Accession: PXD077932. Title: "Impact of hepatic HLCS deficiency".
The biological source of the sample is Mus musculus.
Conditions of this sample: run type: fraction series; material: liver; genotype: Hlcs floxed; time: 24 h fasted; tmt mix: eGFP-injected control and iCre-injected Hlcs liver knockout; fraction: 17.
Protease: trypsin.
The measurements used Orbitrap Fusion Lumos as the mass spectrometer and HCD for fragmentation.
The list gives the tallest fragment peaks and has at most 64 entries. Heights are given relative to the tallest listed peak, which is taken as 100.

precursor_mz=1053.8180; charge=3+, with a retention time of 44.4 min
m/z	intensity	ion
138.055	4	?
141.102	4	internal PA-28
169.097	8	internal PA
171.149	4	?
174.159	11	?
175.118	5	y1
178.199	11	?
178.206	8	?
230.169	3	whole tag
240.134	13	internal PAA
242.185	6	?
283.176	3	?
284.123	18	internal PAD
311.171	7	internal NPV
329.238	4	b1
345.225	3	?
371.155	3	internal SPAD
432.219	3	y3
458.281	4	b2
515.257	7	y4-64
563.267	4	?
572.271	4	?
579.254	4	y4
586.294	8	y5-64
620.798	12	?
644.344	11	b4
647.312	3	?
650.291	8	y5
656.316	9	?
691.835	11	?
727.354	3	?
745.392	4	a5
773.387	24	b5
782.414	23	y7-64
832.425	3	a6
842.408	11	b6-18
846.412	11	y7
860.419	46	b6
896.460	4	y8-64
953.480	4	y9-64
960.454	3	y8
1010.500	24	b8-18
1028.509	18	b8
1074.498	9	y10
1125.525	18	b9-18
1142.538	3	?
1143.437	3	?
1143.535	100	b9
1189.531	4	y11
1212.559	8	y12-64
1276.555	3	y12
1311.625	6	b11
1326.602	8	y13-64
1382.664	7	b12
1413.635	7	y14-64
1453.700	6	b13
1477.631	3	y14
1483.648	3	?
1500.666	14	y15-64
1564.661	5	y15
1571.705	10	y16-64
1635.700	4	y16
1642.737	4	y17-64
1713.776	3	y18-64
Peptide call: [TMT6plex]-VEGEESPADPAAAAASSNSDGGNPVAM[Oxidation]QER
Probability: 99%
Modifications: a TMT 6/10/11-plex tag on the N-terminus and oxidation on M27
Elemental formula: C124[13C]4H204N37[15N]O53S
Mass error: +1.9 ppm
Intensity explained: 83%
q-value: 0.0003
Protein match: Protein phosphatase 1B (Ppm1b, Q99NF7)
Species: Mus musculus